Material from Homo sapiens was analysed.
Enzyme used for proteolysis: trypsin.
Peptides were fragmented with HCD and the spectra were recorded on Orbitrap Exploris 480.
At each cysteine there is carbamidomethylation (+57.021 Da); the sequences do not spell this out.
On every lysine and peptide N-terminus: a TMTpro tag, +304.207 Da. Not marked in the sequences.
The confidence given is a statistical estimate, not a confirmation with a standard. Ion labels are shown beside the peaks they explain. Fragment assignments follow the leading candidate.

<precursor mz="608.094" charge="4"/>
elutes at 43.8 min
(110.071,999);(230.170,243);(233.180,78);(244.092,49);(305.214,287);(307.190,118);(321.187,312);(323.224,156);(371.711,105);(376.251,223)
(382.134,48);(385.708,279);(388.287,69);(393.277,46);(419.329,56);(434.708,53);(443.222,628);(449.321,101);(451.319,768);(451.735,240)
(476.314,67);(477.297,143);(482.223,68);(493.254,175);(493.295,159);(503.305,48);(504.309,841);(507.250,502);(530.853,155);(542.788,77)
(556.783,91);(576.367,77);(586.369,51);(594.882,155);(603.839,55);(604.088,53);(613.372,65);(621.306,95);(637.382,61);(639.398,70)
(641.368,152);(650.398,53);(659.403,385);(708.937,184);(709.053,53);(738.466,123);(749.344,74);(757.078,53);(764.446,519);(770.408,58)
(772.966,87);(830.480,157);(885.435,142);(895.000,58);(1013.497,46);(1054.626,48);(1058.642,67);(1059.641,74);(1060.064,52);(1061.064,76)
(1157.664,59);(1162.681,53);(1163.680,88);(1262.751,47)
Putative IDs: unknown